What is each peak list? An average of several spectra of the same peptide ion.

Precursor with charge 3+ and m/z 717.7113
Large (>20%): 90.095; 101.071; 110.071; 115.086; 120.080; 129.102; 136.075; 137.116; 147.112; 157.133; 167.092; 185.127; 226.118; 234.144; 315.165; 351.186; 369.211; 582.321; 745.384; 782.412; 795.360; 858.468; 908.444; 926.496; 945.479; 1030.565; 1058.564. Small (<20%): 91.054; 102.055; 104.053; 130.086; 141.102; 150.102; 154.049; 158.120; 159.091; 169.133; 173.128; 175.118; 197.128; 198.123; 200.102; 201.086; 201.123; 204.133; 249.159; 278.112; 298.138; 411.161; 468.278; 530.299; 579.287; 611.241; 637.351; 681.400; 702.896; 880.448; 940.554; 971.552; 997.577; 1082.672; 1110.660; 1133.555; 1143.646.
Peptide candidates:
1. AIAEH[Carbamidomethyl]TDLPQILYNVPSR[Carbamidomethyl]	more likely than not
2. AIAE[Carbamidomethyl]HTDLPQILYNVPSR[Carbamidomethyl]	less likely
Too few site-determining ions to place the modification firmly.
Protein match: 4-hydroxy-tetrahydrodipicolinate synthase (dapA, P0A6L2); Protein's organism: Escherichia coli
Peak assignments, taking the likeliest candidate: {"b2": 185.127, "b5": 579.287, "b7": 795.360, "b8": 908.444, "b10": 1133.555, "y3-NH3²⁺": 200.102, "a2": 157.133, "a8": 880.448, "H[Carbamidomethyl]TD internal": 411.161, "imm Q": 101.071, "imm E": 102.055, "imm H": 110.071, "imm Y": 136.075}

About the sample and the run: Species sampled: Escherichia coli. Fragmentation was done with HCD.